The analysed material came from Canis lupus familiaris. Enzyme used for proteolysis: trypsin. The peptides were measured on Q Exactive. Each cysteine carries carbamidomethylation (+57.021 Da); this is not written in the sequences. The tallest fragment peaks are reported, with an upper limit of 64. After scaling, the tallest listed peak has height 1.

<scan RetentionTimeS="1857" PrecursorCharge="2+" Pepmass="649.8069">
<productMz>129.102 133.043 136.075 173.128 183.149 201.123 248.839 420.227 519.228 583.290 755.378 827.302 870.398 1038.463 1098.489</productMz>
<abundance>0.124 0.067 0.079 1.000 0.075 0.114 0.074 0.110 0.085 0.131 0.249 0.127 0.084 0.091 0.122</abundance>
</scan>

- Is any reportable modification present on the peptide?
  No.

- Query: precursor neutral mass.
  It is 1297.599 Da, since (m/z − 1.00728) × 2 gives that value.

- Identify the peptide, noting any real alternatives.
  SINNDTAYCIK
Confidence in the match: 99%

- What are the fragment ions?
  * 129.102 = y1-H2O
* 133.043 = imm(C(cam))
* 136.075 = imm(Y)
* 173.128 = a2
* 201.123 = b2
* 420.227 = y3
* 583.290 = y4
* 755.378 = y6
* 870.398 = y7
* 1098.489 = y9

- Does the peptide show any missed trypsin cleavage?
  No missed sites.

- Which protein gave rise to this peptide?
  Endoribonuclease LACTB2 (A0A8C0MVT7), residues 191 to 201 (not unique: other genes encoding it, 2).